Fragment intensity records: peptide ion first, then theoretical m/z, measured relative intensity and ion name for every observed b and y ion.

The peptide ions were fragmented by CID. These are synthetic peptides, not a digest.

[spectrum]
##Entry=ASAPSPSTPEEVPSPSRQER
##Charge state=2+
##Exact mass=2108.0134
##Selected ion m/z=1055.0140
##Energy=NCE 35
Ion m/z,Abundance,assignment
414.1983,22,b5+
432.2201,76,y3+
511.2511,22,b6+
588.3212,11,y4+
592.8046,120,y10++
598.2831,43,b7+
657.3259,22,y11++
675.3533,65,y5+
699.3308,54,b8+
705.8522,261,y12++
756.3761,152,y13++
772.4060,87,y6+
796.3835,22,b9+
799.8921,65,y14++
839.4076,120,b17++
848.4185,500,y15++
859.4380,43,y7+
891.9345,22,y16++
903.4368,11,b18++
925.4261,120,b10+
940.4609,1000,y17++
956.4908,261,y8+
967.9581,109,b19++
975.9794,359,y18++
1019.4954,163,y19++
1153.5371,65,b12+
1184.6018,250,y10+
1250.5900,65,b13+
1313.6444,11,y11+
1337.6219,43,b14+
1410.6971,109,y12+
1511.7449,22,y13+
1521.7068,43,b16+
1598.7769,11,y14+
1677.8079,65,b17+
1695.8297,33,y15+
1805.8665,22,b18+
1934.9091,261,b19+

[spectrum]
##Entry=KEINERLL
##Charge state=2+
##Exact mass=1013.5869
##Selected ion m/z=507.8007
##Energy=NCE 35
Ion m/z,Abundance,assignment
245.1860,60,y2+
258.1448,70,b2+
371.2289,100,b3+
379.2320,20,y6++
385.7114,110,b6++
401.2871,150,y3+
442.2534,230,b7++
443.7533,40,y7++
485.2718,220,b4+
530.3297,110,y4+
614.3144,40,b5+
644.3726,390,y5+
757.4567,1000,y6+
770.4155,50,b6+
886.4993,930,y7+

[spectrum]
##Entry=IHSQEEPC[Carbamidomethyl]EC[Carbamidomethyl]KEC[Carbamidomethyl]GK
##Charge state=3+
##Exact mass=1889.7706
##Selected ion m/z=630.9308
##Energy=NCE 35
Ion m/z,Abundance,assignment
251.1503,150,b2+
338.1823,20,b3+
364.1649,30,y3+
391.1702,20,y6++
493.2075,10,y4+
584.2332,220,y9++
595.2834,30,b5+
621.3025,20,y5+
648.7545,20,y10++
713.2758,40,y11++
724.3260,60,b6+
764.3138,20,b12++
777.3051,140,y12++
781.3331,20,y6+
821.3788,1000,b7+
889.3505,20,y14++
910.3757,10,y7+
1167.4591,40,y9+

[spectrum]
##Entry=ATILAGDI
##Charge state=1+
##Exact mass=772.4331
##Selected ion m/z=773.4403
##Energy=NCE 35
Ion m/z,Abundance,assignment
286.1761,40,b3+
304.1503,20,y3+
375.1874,50,y4+
399.2602,210,b4+
470.2973,430,b5+
488.2715,310,y5+
527.3188,180,b6+
601.3555,110,y6+
642.3457,1000,b7+
702.4033,20,y7+